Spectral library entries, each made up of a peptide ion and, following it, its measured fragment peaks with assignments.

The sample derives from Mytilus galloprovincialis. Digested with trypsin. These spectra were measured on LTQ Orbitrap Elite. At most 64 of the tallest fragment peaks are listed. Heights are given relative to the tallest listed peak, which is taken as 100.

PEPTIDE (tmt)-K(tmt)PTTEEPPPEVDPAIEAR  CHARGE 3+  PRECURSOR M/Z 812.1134
102.054 <2> [imm. E] / 141.102 <2> [internal PA-CO] / 158.092 <1> [y1-NH3] / 167.118 <2> [internal PP-CO]
169.097 <4> [internal PA] / 175.119 <6> [y1] / 195.113 <3> [internal PP] / 199.108 <5> [internal PT]
227.103 <6> [internal EP] / 230.170 <17> [intact tag] / 246.156 <12> [y2] / 253.241 <10>
253.254 <6> / 255.248 <9> / 255.260 <9> / 257.267 <9>
261.268 <12> / 280.220 <2> / 282.144 <1> / 282.181 <2> [internal PAI]
324.155 <3> [internal EPP] / 326.171 <1> [internal PEV] / 358.171 <1> [y3-NH3] / 375.197 <3> [y3]
411.224 <3> [internal PAIE] / 423.223 <2> [internal PPEV] / 429.195 <1> [internal PTTE] / 429.303 <4>
431.304 <1> / 441.198 <6> [internal PEVD] / 443.790 <2> [b4^2] / 508.814 <1>
520.275 <1> [internal PPPEV] / 538.250 <7> [internal PPEVD] / 549.831 <1> / 559.432 <6> [a1]
586.424 <1> / 587.427 <24> [b1] / 609.286 <2> [internal PEVDPA] / 635.301 <3> [internal PPPEVD]
639.345 <5> [y6-NH3] / 655.291 <1> [internal PTTEEP] / 656.372 <100> [y6] / 706.337 <2>
754.368 <2> [y7-NH3] / 771.398 <6> [y7] / 785.525 <4> [b3] / 858.575 <8> [a4]
863.615 <3> / 870.469 <8> [y8] / 886.568 <1> [b4] / 987.620 <17> [a5]
989.536 <1> / 999.507 <7> [y9] / 1015.617 <16> [b5] / 1082.648 <1>
1084.576 <2> / 1096.561 <23> [y10] / 1098.556 <2> / 1116.664 <16> [a6]
1144.662 <24> [b6] / 1193.613 <25> [y11] / 1241.713 <18> [b7] / 1290.666 <9> [y12]
Conf.: 0.99

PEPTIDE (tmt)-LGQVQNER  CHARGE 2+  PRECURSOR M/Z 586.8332
101.070 <11> [imm. Q] / 112.087 <7> [imm. R-NH3] / 115.086 <4> / 116.070 <6>
143.118 <5> / 158.092 <12> [y1-NH3] / 169.060 <3> / 173.149 <4>
175.119 <50> [y1] / 176.160 <4> / 183.113 <3> / 186.087 <20>
186.153 <7> / 188.160 <9> / 200.139 <4> / 226.082 <6>
228.134 <7> / 229.167 <3> / 230.170 <89> [intact tag] / 240.134 <4>
243.109 <6> / 244.092 <4> / 251.247 <65> / 255.248 <73>
255.261 <61> / 257.255 <81> / 257.267 <66> / 259.274 <70>
269.124 <7> / 285.155 <9> [internal GQV] / 287.135 <5> [y2-NH3] / 299.171 <8>
304.161 <8> [y2] / 315.259 <18> [a1] / 343.254 <13> [b1] / 372.151 <4> [internal QNE]
376.275 <6> / 400.276 <22> [b2] / 401.177 <14> [y3-NH3] / 417.302 <12>
418.204 <8> [y3] / 445.770 <21> / 500.339 <18> [a3] / 512.206 <4>
528.333 <89> [b3] / 529.237 <8> [y4-NH3] / 546.263 <7> [y4] / 599.407 <16> [a4]
627.402 <29> [b4] / 644.427 <5> / 645.330 <7> [y5] / 755.460 <12> [b5]
773.391 <6> [y6] / 830.410 <33> [y7] / 869.505 <5> [b6] / 943.493 <15>
997.510 <5> / 998.505 <12> / 1000.512 <12> / 1014.532 <28>
1015.532 <100> / 1017.541 <19> / 1018.539 <55> / 1172.657 <42> [precursor]
Conf.: 0.99

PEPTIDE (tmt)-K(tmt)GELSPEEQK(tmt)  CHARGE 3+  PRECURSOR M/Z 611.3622
173.150 <5> / 186.153 <4> / 188.160 <6> / 199.108 <5>
227.103 <5> / 230.171 <72> [intact tag] / 253.242 <59> / 253.255 <68>
255.249 <74> / 255.261 <78> / 257.268 <85> / 259.263 <87>
259.275 <92> / 261.269 <100> / 261.280 <4> / 280.220 <3>
301.208 <3> / 313.244 <3> / 351.312 <5> / 356.145 <4> [internal PEE]
376.276 <25> [y1] / 444.591 <24> / 473.327 <11> / 504.335 <14> [y2]
556.331 <4> / 584.322 <3> / 587.428 <4> [b1] / 615.367 <8> [y3-H2O]
618.376 <5> / 633.377 <17> [y3] / 636.394 <7> / 701.446 <4>
744.411 <4> [y4-H2O] / 745.499 <34> [a3] / 749.404 <6> / 762.420 <13> [y4]
772.485 <3> / 773.491 <56> [b3] / 788.488 <5> / 816.476 <4>
818.494 <4> / 837.467 <3> / 837.977 <10> / 858.584 <29> [a4]
859.474 <25> [y5] / 886.579 <19> [b4] / 945.613 <6> [a5] / 946.504 <10> [y6]
955.587 <7> [b5-H2O] / 973.608 <28> [b5] / 1059.574 <3> / 1063.567 <14>
1065.593 <12> / 1121.706 <4> / 1171.709 <9> [a7] / 1199.691 <11> [b7]
1220.722 <22> / 1245.637 <3> / 1328.740 <5> [b8] / 1515.821 <4>
1516.800 <3> / 1517.830 <4> / 1518.794 <6> / 1676.955 <4>
Conf.: 0.99